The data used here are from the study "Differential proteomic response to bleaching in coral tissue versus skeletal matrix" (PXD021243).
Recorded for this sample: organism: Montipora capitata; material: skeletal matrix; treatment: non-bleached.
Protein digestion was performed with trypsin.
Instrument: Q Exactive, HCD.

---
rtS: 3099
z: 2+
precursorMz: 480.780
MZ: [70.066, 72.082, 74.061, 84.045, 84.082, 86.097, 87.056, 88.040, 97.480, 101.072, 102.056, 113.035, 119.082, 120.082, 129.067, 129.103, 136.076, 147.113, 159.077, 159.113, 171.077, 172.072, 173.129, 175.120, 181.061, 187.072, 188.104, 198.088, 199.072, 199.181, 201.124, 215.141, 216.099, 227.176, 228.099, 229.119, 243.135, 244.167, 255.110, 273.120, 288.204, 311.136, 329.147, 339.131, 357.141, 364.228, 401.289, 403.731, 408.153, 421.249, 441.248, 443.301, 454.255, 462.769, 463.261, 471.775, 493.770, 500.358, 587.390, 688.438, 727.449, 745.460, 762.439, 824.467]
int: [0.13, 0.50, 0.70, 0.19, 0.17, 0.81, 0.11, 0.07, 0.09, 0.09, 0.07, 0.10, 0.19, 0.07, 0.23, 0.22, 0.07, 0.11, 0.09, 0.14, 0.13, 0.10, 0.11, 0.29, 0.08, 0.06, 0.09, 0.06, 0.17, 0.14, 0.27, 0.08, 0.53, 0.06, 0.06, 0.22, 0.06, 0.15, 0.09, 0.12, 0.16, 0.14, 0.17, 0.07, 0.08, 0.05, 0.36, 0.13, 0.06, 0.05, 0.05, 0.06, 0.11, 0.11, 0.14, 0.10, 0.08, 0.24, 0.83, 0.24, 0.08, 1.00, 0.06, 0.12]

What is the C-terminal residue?
Arginine (R)

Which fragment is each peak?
{"175.120": "y1", "288.204": "y2", "401.289": "y3", "500.358": "y4", "587.390": "y5", "688.438": "y6", "745.460": "y7", "216.099": "b2", "273.120": "b3", "727.449": "y7-H2O", "364.228": "y7-H2O++", "421.249": "y8-H2O++", "198.088": "b2-H2O", "199.072": "b2-NH3", "255.110": "b3-H2O", "357.141": "b4-NH3", "74.061": "a1", "188.104": "a2", "471.775": "precursor-H2O++", "159.077": "internal GT", "172.072": "internal NG", "199.181": "internal II-CO", "227.176": "internal II", "72.082": "V immonium", "86.097": "L/I immonium", "87.056": "N immonium"}

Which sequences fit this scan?
TNGTSVIIR
P(correct): 99%

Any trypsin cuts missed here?
Missed cleavages: none.

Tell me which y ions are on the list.
y1, y2, y3, y4, y5, y6 and y7.

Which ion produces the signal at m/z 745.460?
m/z 745.460: y7, the last 7 residues (GTSVIIR), charge 1+.